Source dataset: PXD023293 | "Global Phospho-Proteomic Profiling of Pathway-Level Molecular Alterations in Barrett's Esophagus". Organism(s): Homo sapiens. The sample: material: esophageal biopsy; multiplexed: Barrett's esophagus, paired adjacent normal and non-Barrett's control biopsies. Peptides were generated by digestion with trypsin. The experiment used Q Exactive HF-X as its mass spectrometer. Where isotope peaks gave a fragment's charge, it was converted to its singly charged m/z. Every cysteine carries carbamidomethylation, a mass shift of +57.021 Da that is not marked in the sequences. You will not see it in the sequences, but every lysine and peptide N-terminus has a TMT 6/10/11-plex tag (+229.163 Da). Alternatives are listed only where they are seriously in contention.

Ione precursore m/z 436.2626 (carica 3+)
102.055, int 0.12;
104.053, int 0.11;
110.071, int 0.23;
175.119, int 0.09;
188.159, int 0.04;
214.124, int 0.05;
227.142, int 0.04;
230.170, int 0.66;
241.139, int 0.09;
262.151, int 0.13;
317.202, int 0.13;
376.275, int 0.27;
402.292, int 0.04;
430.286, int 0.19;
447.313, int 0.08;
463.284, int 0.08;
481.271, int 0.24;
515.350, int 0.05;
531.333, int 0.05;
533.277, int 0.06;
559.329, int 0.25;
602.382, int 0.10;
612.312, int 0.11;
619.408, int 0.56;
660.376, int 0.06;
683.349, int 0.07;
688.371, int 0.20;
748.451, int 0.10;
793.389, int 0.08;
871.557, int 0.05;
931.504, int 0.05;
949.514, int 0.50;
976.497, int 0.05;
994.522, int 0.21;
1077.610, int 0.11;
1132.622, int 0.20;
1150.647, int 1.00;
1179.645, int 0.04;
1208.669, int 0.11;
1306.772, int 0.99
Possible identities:
* SLEESRK (95%)
Mods: only the fixed ones
Formula: C50[13C]8H101N13[15N]2O18
Matched intensity: 50%
Source protein: Glutathione S-transferase A2 (GSTA2, P09210)
Protein positions: 212-218
Organism: Homo sapiens
Residues whose order the peaks leave open: S5-R6
Marked peaks: 1306.772 parent, 230.170 whole tag, 619.408 y3, 376.275 y1, 559.329 b3, 688.371 b4, 430.286 b2, 317.202 b1, 102.055 imm. E, 602.382 y3-17, 748.451 y4, 660.376 a4, 531.333 a3, 515.350 y2-17, 931.504 b6, 402.292 a2